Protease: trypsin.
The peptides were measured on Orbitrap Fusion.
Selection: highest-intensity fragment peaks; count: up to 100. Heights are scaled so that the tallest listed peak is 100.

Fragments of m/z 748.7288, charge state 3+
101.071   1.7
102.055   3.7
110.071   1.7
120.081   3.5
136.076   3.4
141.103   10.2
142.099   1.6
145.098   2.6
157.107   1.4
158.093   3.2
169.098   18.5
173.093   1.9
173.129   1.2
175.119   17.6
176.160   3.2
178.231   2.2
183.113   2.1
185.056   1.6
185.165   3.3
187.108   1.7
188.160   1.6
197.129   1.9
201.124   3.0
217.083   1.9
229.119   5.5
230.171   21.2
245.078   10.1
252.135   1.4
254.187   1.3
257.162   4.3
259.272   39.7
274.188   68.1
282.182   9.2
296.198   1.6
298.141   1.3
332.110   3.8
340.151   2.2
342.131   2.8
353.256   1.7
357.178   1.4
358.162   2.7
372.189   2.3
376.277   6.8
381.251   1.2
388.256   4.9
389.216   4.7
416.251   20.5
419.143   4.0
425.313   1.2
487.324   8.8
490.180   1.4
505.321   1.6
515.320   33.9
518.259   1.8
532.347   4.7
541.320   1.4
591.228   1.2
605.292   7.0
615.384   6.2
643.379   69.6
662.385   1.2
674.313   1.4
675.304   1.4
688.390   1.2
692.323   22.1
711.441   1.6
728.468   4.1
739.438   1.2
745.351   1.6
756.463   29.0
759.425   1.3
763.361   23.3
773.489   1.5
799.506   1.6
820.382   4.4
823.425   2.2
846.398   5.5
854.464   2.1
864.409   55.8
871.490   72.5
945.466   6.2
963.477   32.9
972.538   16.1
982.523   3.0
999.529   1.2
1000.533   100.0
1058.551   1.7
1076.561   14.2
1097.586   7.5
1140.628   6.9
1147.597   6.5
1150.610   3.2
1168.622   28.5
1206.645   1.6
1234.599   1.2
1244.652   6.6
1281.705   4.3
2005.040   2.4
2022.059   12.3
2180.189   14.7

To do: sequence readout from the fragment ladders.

At charge 3+, a precursor m/z of 748.7288 gives a neutral mass of 2243.165 Da.

The y series goes from the C-terminus, and its starting value is water plus a proton (19.018):
y1 175.119: +156.101 = R
y2 274.188: +99.069 = V
y3 389.216: +115.028 = D
y4 518.259: +129.043 = E
y5 605.292: +87.033 = S
y6 692.323: +87.031 = S
y7 763.361: +71.038 = A
y8 864.409: +101.048 = T
y9 963.477: +99.068 = V
y10 1076.561: +113.084 = L/I
y11 1147.597: +71.036 = A
y12 1244.652: +97.055 = P
From the last y ion to the whole peptide (MH+): 999.52 = a gap of unknown composition

b-ion series, N-terminus onward, starting at 1.007 (a proton):
b1 416.251: +415.244 = W with the terminal +229.16
b2 515.320: +99.069 = V
b3 643.379: +128.059 = Q
b4 756.463: +113.084 = L/I
b5 871.490: +115.027 = D
b6 1000.533: +129.043 = E
b7 1097.586: +97.053 = P
b8 1168.622: +71.036 = A
b9 1281.705: +113.083 = L/I

The peptide that matches is (+229.16)-WVQIDEPALVTASSEDVR, with a calculated mass of 2243.164 Da. These steps cannot tell L from I.

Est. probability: 99%
Matched peaks: imm. Q (101.071), imm. E (102.055), internal PA-CO (141.103), internal TA-CO (145.098), y1-H2O (157.107), y1-NH3 (158.093), internal PA (169.098), internal TA (173.093), internal VT-CO (173.129), y1 (175.119), internal VT-H2O (183.113), internal VT (201.124), internal SE (217.083), internal ID (229.119), whole tag (230.171), internal DE (245.078), y2-NH3 (257.162), y2 (274.188), internal PAL (282.182), internal EPA (298.141), internal SED (332.110), internal IDE-H2O (340.151), internal DEP (342.131), internal QID (357.178), internal IDE (358.162), y3-NH3 (372.189), internal PALV (381.251), a1 (388.256), y3 (389.216), b1 (416.251), internal SSED (419.143), a2 (487.324), b2 (515.320), y4 (518.259), y5 (605.292), a3 (615.384), b3 (643.379), y6-H2O (674.313), y6 (692.323), a4 (728.468), b4-NH3 (739.438), y7-H2O (745.351), b4 (756.463), y7 (763.361), y8-H2O (846.398), b5-NH3 (854.464), y8 (864.409), b5 (871.490), y9-H2O (945.466), y9 (963.477), a6 (972.538), b6-H2O (982.523), b6 (1000.533), y10-H2O (1058.551), y10 (1076.561), b7 (1097.586), a8 (1140.628), y11 (1147.597), b8-H2O (1150.610), b8 (1168.622), y12 (1244.652), b9 (1281.705)